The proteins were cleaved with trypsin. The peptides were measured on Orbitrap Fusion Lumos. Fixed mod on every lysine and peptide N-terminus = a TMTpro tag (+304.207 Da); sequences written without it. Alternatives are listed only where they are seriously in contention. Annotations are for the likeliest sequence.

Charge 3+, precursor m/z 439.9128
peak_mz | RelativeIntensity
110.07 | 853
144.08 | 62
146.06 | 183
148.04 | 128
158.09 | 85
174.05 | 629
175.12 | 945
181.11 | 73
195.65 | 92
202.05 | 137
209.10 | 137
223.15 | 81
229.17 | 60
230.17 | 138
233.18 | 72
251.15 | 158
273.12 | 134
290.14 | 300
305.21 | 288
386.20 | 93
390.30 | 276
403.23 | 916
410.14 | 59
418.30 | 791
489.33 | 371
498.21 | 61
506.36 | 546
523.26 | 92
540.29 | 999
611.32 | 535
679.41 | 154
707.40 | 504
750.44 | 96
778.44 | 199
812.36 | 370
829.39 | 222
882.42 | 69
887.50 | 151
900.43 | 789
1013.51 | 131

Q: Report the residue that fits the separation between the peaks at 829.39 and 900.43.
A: The peaks are 71.04 apart, matching alanine (A) with residue mass 71.04.

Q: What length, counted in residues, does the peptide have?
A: It has 8 residues.

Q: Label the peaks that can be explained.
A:
mz,ion
175.12,y1 +R
290.14,y2 +D
403.23,y3 +L
540.29,y4 +H
611.32,y5 +A
829.39,y6 +W[+31.9898]
900.43,y7 +A
418.30,b1 +I
489.33,b2 +A
707.40,b3 +W[+31.9898]
778.44,b4 +A
158.09,y1-NH3
273.12,y2-NH3
386.20,y3-NH3
523.26,y4-NH3
812.36,y6-NH3
882.42,y7-H2O
390.30,a1
679.41,a3
750.44,a4
181.11,internal AH-CO
209.10,internal AH
223.15,internal HL-CO
251.15,internal HL
498.21,internal AW[+31.9898]AH
110.07,imm(H)
305.21,whole tag

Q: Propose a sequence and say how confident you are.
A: IAW[+31.9898]AHLDR
Probability: 0.90

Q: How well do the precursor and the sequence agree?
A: Compared with the calculated m/z (439.9127), the error amounts to +0.3 ppm.

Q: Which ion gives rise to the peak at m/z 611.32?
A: Identity of m/z 611.32: y5 - the last 5 residues (AHLDR), charge 1+.